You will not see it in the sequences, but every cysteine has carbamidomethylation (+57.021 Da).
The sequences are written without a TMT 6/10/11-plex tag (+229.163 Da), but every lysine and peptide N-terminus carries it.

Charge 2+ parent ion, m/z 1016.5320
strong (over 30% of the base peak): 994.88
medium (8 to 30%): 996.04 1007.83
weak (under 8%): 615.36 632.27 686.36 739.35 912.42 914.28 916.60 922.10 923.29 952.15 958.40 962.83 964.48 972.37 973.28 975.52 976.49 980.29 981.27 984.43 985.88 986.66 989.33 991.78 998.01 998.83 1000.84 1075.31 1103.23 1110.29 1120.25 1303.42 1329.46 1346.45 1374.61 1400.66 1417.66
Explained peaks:
1007.83 parent-18^2
Match: FSSELEQ[Deamidated]IELHNSIR (confidence 0.35) or TQNANQAASERLAAMAR (confidence 0.20)
The fragments do not clearly separate these candidates.
Precursor neutral mass: 2031.049 Da

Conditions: This one is from Homo sapiens. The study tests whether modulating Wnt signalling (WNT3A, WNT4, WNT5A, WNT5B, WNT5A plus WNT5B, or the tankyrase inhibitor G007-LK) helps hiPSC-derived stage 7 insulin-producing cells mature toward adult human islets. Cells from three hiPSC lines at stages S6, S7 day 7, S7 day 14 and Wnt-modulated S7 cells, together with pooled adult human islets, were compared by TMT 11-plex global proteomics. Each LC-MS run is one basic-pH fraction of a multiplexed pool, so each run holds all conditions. Experimental condition: run type: fraction series; material: hiPSC-derived pancreatic endocrine cells and adult pancreatic islets (mixed in TMT pool); extract: basic pH reversed-phase peptide fraction. Enzyme: trypsin. These are CID spectra acquired on Orbitrap Fusion. Fragment m/z values are accurate only to about 0.5.